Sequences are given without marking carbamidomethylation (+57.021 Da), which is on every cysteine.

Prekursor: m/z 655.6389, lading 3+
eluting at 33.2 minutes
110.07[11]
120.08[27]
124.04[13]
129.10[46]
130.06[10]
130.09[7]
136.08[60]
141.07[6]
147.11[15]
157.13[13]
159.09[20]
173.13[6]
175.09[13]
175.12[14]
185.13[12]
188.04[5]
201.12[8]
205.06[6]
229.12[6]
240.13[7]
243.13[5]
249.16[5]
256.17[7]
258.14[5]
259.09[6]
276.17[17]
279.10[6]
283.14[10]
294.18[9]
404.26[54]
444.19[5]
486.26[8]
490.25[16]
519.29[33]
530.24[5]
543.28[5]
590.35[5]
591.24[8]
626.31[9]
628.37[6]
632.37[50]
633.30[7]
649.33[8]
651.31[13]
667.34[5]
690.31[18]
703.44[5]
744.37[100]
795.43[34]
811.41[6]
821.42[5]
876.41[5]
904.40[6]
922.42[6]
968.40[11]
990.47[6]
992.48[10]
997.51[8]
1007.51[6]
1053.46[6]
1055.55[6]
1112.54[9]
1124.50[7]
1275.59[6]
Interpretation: GM[Oxidation]KEEVYDW[Oxidation]YLDTRK
Certainty: fairly confident, 90%
Elemental formula: C87H129N21O29S
Monoisotopic mass: 1963.8986 Da
Mass error: -1.9 ppm
Backbone bonds with an ion: 10 of 14
Precursor neutral mass: 1963.895 Da
Stretches of unproven order: G1-M2, K3-E5, T13-R14
Fragment matches:
110.07[11] "?"
120.08[27] "?"
124.04[13] "?"
129.10[46] "y1-H2O"
130.06[10] "?"
130.09[7] "y1-NH3"
136.08[60] "Y immonium"
141.07[6] "b2-CH4SO"
147.11[15] "y1"
157.13[13] "?"
159.09[20] "W immonium"
173.13[6] "?"
175.09[13] "?"
175.12[14] "?"
185.13[12] "?"
188.04[5] "?"
201.12[8] "internal-EV-CO"
205.06[6] "b2"
229.12[6] "internal-EV"
240.13[7] "internal-KE-H2O"
243.13[5] "?"
249.16[5] "?"
256.17[7] "?"
258.14[5] "internal-KE"
259.09[6] "internal-EE"
276.17[17] "?"
279.10[6] "internal-YD"
283.14[10] "?"
294.18[9] "?"
404.26[54] "y3"
444.19[5] "b4-H2O"
486.26[8] "internal-KEEV"
490.25[16] "y7-H2O²⁺"
519.29[33] "y4"
530.24[5] "?"
543.28[5] "?"
590.35[5] "?"
591.24[8] "b5"
626.31[9] "b6-CH4SO"
628.37[6] "?"
632.37[50] "y5"
633.30[7] "?"
649.33[8] "?"
651.31[13] "?"
667.34[5] "?"
690.31[18] "b6"
703.44[5] "?"
744.37[100] "?"
795.43[34] "y6"
811.41[6] "?"
821.42[5] "?"
876.41[5] "?"
904.40[6] "b8-CH4SO"
922.42[6] "?"
968.40[11] "b8"
990.47[6] "?"
992.48[10] "?"
997.51[8] "y7"
1007.51[6] "?"
1053.46[6] "?"
1055.55[6] "?"
1112.54[9] "y8"
1124.50[7] "?"
1275.59[6] "y9"

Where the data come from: Sampled organism(s): Prevotella intermedia ATCC 25611 = DSM 20706. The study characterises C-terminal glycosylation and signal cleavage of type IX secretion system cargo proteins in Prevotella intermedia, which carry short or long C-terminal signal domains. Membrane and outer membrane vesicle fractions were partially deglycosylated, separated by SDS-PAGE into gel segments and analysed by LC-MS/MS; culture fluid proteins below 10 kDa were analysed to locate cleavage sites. Recorded for this sample: strain: ATCC 25611; medium: brain-heart infusion and tryptic soy broth with hemin, vitamin K and cysteine; time: 24 h growth. Proteins were digested with trypsin. The spectra were recorded on Orbitrap Fusion Lumos.